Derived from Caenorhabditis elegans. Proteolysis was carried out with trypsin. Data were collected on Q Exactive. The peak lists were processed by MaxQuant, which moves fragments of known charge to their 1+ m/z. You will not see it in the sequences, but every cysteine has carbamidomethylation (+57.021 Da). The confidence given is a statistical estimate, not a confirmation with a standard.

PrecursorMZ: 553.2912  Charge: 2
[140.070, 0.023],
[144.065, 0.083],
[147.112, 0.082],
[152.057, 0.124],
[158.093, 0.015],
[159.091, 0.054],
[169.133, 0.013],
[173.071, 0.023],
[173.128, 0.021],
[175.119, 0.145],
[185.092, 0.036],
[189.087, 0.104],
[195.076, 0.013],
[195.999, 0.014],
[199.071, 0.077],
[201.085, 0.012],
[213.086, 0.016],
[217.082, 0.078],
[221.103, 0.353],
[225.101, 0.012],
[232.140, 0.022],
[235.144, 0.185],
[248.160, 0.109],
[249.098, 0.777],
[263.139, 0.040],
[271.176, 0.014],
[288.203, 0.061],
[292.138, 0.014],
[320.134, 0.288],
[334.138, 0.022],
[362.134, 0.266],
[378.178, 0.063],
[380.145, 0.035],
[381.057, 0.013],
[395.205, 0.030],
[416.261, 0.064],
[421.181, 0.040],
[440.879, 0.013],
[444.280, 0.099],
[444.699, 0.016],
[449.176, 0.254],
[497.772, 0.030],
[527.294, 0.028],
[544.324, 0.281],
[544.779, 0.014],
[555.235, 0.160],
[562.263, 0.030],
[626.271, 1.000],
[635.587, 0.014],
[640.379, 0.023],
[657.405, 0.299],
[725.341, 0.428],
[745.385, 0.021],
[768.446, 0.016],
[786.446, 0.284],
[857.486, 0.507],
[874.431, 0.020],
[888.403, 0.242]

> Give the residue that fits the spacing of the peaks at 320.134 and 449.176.
Taking the difference yields 129.042, in agreement with glutamate (E), residue mass 129.043.

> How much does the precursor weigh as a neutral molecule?
The m/z less the proton mass (1.00728), all multiplied by 2, is 1104.568 Da.

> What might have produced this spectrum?
[-17.0265]-QHAELQQLR
Confidence: 99%

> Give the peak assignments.
y1-NH3 158.09 | y1 175.12 | int. AE 201.09 | a2 221.10 | b2 249.10 | y2-NH3 271.18 | y2 288.20 | a3 292.14 | b3 320.13 | y3 416.26 | a4 421.18 | b4 449.18 | y8^2 497.77 | y4-NH3 527.29 | y4 544.32 | precursor-NH3^2 544.78 | b5 562.26 | y5-NH3 640.38 | y5 657.41 | y6 786.45 | y7 857.49